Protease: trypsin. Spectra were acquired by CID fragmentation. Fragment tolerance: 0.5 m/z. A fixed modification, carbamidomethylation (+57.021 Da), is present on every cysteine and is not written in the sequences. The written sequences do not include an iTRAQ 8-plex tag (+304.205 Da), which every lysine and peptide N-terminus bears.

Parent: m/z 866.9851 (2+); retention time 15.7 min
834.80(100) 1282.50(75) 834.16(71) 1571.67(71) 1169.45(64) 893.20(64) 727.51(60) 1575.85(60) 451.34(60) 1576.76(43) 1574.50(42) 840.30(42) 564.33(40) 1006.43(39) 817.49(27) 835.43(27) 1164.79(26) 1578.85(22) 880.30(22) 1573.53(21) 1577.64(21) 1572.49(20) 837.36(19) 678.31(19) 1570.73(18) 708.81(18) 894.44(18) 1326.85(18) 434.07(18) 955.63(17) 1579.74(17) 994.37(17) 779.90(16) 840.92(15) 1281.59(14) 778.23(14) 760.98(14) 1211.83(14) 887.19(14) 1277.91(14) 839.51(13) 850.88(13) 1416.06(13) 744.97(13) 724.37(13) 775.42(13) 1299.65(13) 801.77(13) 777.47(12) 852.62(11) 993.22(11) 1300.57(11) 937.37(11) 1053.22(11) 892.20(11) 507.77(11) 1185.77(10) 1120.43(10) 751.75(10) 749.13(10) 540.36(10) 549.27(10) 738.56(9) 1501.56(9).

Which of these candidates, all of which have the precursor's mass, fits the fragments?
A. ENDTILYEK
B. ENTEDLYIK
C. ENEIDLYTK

ENTEDLYIK (B).

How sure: 0.99
What each peak is: b1 434.07; y1 451.34; y2 564.33; y3 727.51; b4 778.23; y4 840.30; b5 893.20; y5 955.63; b6 1006.43; b7 1169.45; y7 1185.77; y8-18 1281.59; b8 1282.50; y8 1299.65; y8+i 1300.57